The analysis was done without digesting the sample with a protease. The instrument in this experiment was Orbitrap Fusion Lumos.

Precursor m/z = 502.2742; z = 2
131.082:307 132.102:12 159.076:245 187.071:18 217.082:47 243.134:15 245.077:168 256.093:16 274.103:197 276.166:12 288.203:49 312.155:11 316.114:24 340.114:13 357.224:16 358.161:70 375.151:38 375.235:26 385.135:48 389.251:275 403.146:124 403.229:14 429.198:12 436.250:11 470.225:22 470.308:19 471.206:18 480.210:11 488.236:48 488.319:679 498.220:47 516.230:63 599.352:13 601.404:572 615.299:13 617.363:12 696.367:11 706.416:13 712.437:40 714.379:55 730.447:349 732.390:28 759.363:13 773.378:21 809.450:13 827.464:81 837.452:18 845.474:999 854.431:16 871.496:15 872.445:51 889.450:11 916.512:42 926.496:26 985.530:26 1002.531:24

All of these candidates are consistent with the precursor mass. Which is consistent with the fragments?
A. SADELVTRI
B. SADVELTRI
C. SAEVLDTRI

The answer is A, SADELVTRI.

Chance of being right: 99%
Peak annotations:
845.474 → y7+
488.319 → y4+
601.404 → y5+
730.447 → y6+
131.082 → a2+
389.251 → y3+
159.076 → b2+
274.103 → b3+
245.077 → internal-DE
403.146 → b4+
827.464 → y7-H2O+
358.161 → internal-DEL
516.230 → b5+
872.445 → b8+
288.203 → y2+
385.135 → b4-H2O+
488.236 → a5+
217.082 → internal-DE-CO
498.220 → b5-H2O+
916.512 → y8+
712.437 → y6-H2O+
375.151 → a4+
316.114 → internal-ADE
470.308 → y4-H2O+
187.071 → internal-AD
357.224 → internal-VTR
256.093 → b3-H2O+
854.431 → b8-H2O+
243.134 → internal-EL
615.299 → b6+
132.102 → y1+
429.198 → internal-ADEL